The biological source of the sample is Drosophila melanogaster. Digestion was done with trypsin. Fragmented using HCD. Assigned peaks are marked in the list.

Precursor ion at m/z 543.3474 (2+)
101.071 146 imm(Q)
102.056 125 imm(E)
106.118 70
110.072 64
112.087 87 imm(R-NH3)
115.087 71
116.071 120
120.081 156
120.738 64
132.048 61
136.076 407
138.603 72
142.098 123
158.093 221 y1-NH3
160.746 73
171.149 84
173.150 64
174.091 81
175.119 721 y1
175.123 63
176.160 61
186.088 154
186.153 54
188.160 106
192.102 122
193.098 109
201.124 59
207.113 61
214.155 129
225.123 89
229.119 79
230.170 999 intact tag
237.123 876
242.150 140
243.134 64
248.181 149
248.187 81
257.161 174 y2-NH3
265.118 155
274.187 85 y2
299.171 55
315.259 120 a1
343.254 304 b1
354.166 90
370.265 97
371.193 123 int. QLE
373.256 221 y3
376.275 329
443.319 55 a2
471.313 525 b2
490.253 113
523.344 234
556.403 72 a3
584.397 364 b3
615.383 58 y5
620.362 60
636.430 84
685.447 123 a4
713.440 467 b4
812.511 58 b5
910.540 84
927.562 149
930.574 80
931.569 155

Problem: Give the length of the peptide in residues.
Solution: Number of residues: 7.

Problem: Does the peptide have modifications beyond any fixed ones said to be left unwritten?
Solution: Yes, specifically a TMT 6/10/11-plex tag on the N-terminus.

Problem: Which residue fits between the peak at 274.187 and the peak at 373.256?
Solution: For a gap of 99.069, the match is valine (V), with residue mass 99.068.

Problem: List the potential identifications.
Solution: (+229.16)-LQLEVVR, 99%

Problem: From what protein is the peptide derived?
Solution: Tropomyosin-1, isoforms 9A/A/B (Tm1, P06754), residues 125 to 131 (other genes whose proteins hold it: 1).

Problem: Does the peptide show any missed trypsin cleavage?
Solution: No missed cleavages.